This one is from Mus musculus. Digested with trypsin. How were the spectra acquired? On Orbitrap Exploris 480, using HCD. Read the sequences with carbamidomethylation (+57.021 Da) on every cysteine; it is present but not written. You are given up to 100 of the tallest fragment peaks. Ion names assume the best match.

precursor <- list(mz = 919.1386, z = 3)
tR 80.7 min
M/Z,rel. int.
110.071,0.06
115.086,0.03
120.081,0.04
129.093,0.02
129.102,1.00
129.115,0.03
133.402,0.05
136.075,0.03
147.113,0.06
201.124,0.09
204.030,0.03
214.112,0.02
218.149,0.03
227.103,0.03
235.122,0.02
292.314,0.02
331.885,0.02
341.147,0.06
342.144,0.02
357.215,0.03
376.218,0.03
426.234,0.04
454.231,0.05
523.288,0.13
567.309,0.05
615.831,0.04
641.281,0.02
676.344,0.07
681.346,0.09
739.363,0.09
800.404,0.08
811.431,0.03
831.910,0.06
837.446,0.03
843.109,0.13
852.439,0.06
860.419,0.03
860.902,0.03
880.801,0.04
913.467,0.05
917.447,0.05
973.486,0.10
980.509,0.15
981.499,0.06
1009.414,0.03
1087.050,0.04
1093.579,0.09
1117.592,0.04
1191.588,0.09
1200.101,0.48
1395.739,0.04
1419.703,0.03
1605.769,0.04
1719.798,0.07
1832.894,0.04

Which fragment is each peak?
129.102 is y1-H2O, 1200.101 is y21^2, 980.509 is y9, 523.288 is y5, 973.486 is y17^2, 681.346 is y12^2, 739.363 is y7, 1093.579 is y10, 201.124 is a2, 1191.588 is y21-NH3^2, 800.404 is y21^3, 1719.798 is y15, 110.071 is immonium H, 852.439 is y8, 341.147 is internal PEN, 147.113 is y1, 831.910 is b14^2, 913.467 is p-NH3^3, 454.231 is internal PENI, 567.309 is b10-NH3^2, 615.831 is y11^2, 1087.050 is y19^2, 880.801 is y23^3, 1605.769 is y14, 1832.894 is y16, 120.081 is immonium F, 218.149 is y2, 227.103 is internal PE, 376.218 is y4, 357.215 is b3, 860.419 is y15^2

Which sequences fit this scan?
DLKPENILLNEDMHIQITDFGTAK
Assignment confidence: confident, 99%
Other contenders: nothing close